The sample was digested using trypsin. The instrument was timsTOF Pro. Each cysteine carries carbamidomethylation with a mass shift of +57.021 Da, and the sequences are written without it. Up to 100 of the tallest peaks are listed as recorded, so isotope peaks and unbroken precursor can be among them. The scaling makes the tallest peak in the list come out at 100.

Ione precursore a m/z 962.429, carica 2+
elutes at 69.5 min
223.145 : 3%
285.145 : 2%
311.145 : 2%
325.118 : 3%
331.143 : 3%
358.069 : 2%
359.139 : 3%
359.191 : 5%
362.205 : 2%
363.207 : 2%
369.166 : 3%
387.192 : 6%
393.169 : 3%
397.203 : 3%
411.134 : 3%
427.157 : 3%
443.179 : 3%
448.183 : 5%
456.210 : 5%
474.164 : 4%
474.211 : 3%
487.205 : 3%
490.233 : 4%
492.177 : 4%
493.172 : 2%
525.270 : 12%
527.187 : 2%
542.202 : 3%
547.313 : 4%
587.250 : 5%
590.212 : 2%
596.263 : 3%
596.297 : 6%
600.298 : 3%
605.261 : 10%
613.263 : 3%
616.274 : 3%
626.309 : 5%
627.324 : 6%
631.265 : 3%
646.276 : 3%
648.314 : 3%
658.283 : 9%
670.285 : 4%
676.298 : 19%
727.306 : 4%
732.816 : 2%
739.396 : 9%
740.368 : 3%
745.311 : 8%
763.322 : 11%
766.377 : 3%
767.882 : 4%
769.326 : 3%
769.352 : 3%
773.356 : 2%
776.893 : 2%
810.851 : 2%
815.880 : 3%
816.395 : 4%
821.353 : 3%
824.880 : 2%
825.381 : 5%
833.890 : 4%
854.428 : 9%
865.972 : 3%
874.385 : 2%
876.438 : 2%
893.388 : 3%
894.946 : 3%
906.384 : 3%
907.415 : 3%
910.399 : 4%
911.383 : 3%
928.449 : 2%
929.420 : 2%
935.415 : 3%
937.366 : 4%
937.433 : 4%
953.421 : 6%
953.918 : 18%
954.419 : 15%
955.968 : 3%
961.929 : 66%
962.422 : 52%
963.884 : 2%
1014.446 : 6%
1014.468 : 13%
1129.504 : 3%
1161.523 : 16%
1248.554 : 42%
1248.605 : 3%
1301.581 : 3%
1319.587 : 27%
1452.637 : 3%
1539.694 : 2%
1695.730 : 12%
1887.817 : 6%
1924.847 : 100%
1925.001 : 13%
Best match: LDGTSMASFCDLTYGGTK
Posterior probability: 99%
Modified residues: only the fixed ones
Chemical formula: C81H126N20O30S2
Backbone bonds with an ion: 12 of 17
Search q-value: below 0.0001
Protein: Complement component 1, q subcomponent, C chain (c1qc, A0A673ZXS5)
Marked peaks: 359.191 [a4], 362.205 [y4], 387.192 [b4], 456.210 [b5-H2O], 474.211 [b5], 525.270 [y5], 587.250 [b6-H2O], 605.261 [b6], 616.274 [y11-NH3++], 626.309 [y6], 658.283 [b7-H2O], 676.298 [b7], 739.396 [y7], 745.311 [b8-H2O], 763.322 [b8], 769.326 [y14++], 810.851 [y15-H2O++], 854.428 [y8], 910.399 [b9], 953.421 [precursor-H2O++], 953.918 [precursor-NH3++], 954.419 [precursor-NH3++ M+1], 962.422 [precursor++], 1014.446 [y9], 1161.523 [y10], 1248.554 [y11], 1301.581 [y12-H2O], 1319.587 [y12], 1695.730 [y16]